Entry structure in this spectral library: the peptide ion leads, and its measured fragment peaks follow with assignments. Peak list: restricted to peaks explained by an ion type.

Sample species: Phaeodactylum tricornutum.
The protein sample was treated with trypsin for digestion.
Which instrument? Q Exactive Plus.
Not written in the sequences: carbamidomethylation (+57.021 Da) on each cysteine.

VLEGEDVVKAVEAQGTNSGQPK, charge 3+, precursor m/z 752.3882
peak 185.16 / 100 = a2
peak 213.16 / 55 = b2
peak 215.14 / 11 = internal LE-CO
peak 226.12 / 19 = internal QP
peak 226.15 / 11 = y2-H2O
peak 243.13 / 15 = internal LE
peak 244.16 / 55 = y2
peak 302.10 / 9 = internal GED
peak 354.21 / 8 = y3-H2O
peak 372.22 / 71 = y3
peak 399.22 / 8 = b4
peak 401.16 / 9 = internal GEDV
peak 429.24 / 8 = y4
peak 516.27 / 11 = y5
peak 630.32 / 13 = y6
peak 707.86 / 10 = y14++
peak 708.37 / 12 = y14++ isotope
peak 731.36 / 11 = y7
peak 757.39 / 8 = y15++
peak 771.36 / 9 = y8-NH3
peak 788.38 / 48 = y8
peak 899.42 / 12 = y9-NH3
peak 916.44 / 12 = y9
peak 957.48 / 15 = y19++
peak 987.48 / 24 = y10
peak 1013.49 / 10 = y20-NH3++
peak 1021.99 / 19 = y20++
peak 1040.55 / 8 = b10
peak 1116.52 / 25 = y11
peak 1215.59 / 19 = y12
peak 1286.63 / 30 = y13
peak 1414.72 / 16 = y14
Confidence: high, 99%

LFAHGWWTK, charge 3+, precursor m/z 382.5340
peak 84.08 / 19 = imm. K-NH3
peak 86.10 / 100 = imm. L/I
peak 110.07 / 28 = imm. H
peak 120.08 / 47 = imm. F
peak 129.10 / 21 = y1-H2O
peak 130.09 / 12 = y1-NH3
peak 147.11 / 16 = y1
peak 159.09 / 9 = imm. W
peak 181.11 / 3 = internal AH-CO
peak 191.12 / 9 = internal FA-CO
peak 195.09 / 4 = internal HG
peak 209.10 / 9 = internal AH
peak 216.11 / 1 = internal GW-CO
peak 219.11 / 2 = internal FA
peak 230.15 / 3 = y2-H2O
peak 233.16 / 6 = a2
peak 244.11 / 3 = internal GW
peak 248.16 / 10 = y2
peak 266.12 / 3 = internal AHG
peak 356.17 / 6 = internal FAH
peak 398.70 / 2 = y6-H2O++
peak 407.70 / 22 = y6++
peak 434.24 / 6 = y3
peak 443.22 / 3 = y7++
peak 567.24 / 2 = internal HGWW
peak 620.32 / 3 = y4
peak 677.34 / 11 = y5
peak 814.40 / 3 = y6
Confidence: high, 99%

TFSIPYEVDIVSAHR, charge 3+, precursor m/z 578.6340
peak 120.08 / 33 = imm. F
peak 136.08 / 17 = imm. Y
peak 158.09 / 4 = y1-NH3
peak 173.13 / 20 = internal SI-CO
peak 175.12 / 22 = y1
peak 183.11 / 2 = internal SI-H2O
peak 201.12 / 9 = internal SI
peak 221.13 / 100 = a2
peak 229.12 / 3 = internal EV
peak 233.13 / 46 = internal PY-CO
peak 235.11 / 3 = internal FS
peak 249.12 / 28 = b2
peak 261.12 / 30 = internal PY
peak 265.12 / 3 = internal YE-CO
peak 293.11 / 6 = internal YE
peak 312.18 / 6 = y2
peak 318.14 / 32 = b3-H2O
peak 336.15 / 13 = b3
peak 383.22 / 6 = y3
peak 390.17 / 33 = internal PYE
peak 431.23 / 4 = b4-H2O
peak 461.24 / 3 = internal SIPY
peak 470.25 / 31 = y4
peak 489.23 / 7 = internal PYEV
peak 569.32 / 32 = y5
peak 594.80 / 3 = y10++
peak 604.26 / 17 = internal PYEVD
peak 643.33 / 21 = y11++
peak 682.40 / 26 = y6
peak 797.43 / 43 = y7
peak 896.49 / 29 = y8
peak 1007.52 / 4 = y9-H2O
peak 1025.54 / 37 = y9
peak 1188.60 / 19 = y10
peak 1285.65 / 14 = y11
Confidence: high, 99%

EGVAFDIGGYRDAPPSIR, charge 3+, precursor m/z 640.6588
peak 136.08 / 7 = imm. Y
peak 143.12 / 4 = internal VA-CO
peak 158.09 / 2 = y1-NH3
peak 159.08 / 6 = a2
peak 169.06 / 18 = b2-H2O
peak 171.11 / 3 = internal VA
peak 175.12 / 25 = y1
peak 187.07 / 33 = b2
peak 191.12 / 10 = internal AF-CO
peak 201.12 / 9 = internal SI
peak 219.11 / 6 = internal AF
peak 228.13 / 3 = y4-NH3++
peak 258.14 / 4 = a3
peak 263.10 / 6 = internal FD
peak 268.13 / 33 = b3-H2O
peak 271.17 / 2 = y2-NH3
peak 286.14 / 13 = b3
peak 288.20 / 2 = y2
peak 334.14 / 14 = internal AFD
peak 339.16 / 20 = b4-H2O
peak 472.29 / 5 = y4
peak 552.31 / 5 = y5-NH3
peak 566.30 / 6 = y10++
peak 569.34 / 21 = y5
peak 586.30 / 3 = y11-NH3++
peak 594.81 / 47 = y11++
peak 642.34 / 2 = y12-H2O++
peak 642.84 / 4 = y12-NH3++
peak 651.35 / 100 = y12++
peak 699.86 / 2 = y13-H2O++
peak 700.35 / 4 = y13-NH3++
peak 708.86 / 82 = y13++
peak 755.40 / 7 = y7
peak 773.39 / 2 = y14-H2O++
peak 773.89 / 3 = y14-NH3++
peak 782.40 / 77 = y14++
peak 808.91 / 3 = y15-H2O++
peak 817.91 / 83 = y15++
peak 867.45 / 7 = y16++
peak 894.48 / 3 = y8-NH3
peak 895.96 / 7 = y17++
peak 1114.56 / 3 = y10-NH3
peak 1171.58 / 10 = y11-NH3
Confidence: high, 99%

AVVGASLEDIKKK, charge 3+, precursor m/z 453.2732
peak 102.05 / 27 = imm. E
peak 129.10 / 100 = y1-H2O
peak 130.09 / 22 = y1-NH3
peak 143.12 / 98 = a2
peak 147.11 / 28 = y1
peak 171.11 / 36 = b2
peak 198.09 / 7 = internal GAS-H2O
peak 216.10 / 12 = internal GAS
peak 228.13 / 10 = internal VGA
peak 257.20 / 13 = y2-H2O
peak 275.21 / 9 = y2
peak 358.16 / 3 = internal LED
peak 403.30 / 8 = y3
peak 445.19 / 3 = internal SLED
peak 480.79 / 11 = y8++
peak 516.38 / 10 = y4
peak 544.82 / 15 = y10++
peak 594.35 / 3 = y11++
peak 631.41 / 9 = y5
peak 760.45 / 18 = y6
peak 873.53 / 6 = y7
peak 960.56 / 10 = y8
Confidence: high, 99%